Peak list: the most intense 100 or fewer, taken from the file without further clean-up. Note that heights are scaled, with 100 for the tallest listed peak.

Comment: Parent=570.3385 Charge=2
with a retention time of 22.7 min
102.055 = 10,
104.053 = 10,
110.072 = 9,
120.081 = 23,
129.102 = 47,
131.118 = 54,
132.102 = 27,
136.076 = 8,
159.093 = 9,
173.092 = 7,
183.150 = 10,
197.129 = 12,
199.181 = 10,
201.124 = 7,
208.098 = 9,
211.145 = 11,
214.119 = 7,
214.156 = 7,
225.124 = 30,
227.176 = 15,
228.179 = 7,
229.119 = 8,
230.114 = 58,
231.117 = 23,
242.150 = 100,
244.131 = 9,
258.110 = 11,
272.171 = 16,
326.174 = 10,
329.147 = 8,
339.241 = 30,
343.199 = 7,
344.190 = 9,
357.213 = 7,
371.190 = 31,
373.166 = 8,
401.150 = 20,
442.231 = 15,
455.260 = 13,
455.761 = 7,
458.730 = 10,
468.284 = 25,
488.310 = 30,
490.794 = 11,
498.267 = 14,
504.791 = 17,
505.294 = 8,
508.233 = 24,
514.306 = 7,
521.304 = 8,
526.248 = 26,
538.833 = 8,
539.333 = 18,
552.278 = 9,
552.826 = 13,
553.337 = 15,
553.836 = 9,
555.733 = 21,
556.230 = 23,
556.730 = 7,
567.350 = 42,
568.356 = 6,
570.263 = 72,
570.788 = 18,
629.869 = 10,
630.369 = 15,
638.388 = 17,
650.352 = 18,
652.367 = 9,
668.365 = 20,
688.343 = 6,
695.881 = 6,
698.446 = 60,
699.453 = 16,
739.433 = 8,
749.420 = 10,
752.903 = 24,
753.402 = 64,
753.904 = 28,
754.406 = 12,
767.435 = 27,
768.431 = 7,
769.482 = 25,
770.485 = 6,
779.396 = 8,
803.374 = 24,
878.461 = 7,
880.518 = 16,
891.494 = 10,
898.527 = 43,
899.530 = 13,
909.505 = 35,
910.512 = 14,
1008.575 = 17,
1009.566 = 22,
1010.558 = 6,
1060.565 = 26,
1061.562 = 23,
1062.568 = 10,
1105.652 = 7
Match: LQEAPIKEVL, firm
Modified residues: none
Bonds covered: 6 of 9
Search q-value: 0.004
Observed mass: 1138.662 Da
Peptide ends: one end was not made by the enzyme
Order taken from the database: L1-Q2, P5-I6, K7-E8
Matched peaks: 102.055 imm(E), 132.102 y1, 214.156 a2, 225.124 b2-NH3, 242.150 b2, 329.147 int(QEA), 339.241 int(PIK), 343.199 a3, 357.213 int(KEV), 371.190 b3, 442.231 b4, 455.260 b8 2+, 455.761 b8 2+ M+1, 468.284 int(PIKE), 488.310 y4, 504.791 b9 2+, 505.294 b9 2+ M+1, 567.350 int(PIKEV), 568.356 int(PIKEV) M+1, 652.367 b6, 698.446 y6, 699.453 y6 M+1, 769.482 y7, 770.485 y7 M+1, 880.518 y8-H2O, 891.494 b8-H2O, 898.527 y8, 899.530 y8 M+1, 909.505 b8, 910.512 b8 M+1, 1008.575 b9, 1009.566 y9-NH3

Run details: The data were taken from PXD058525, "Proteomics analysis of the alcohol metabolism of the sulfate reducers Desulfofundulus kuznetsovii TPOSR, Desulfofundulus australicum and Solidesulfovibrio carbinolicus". Sample details: organism: Desulfofundulus kuznetsovii; strain: TPOSR; material: cells; genotype: wild type; treatment: electron donor: butanol; dose: 5 mM; medium: sulfate basal medium with cobalt and vitamin B12; time: mid-exponential phase; setting: 55 °C. Digestion of the proteins employed trypsin. Mass spectrometer Orbitrap Exploris 480, fragmentation HCD.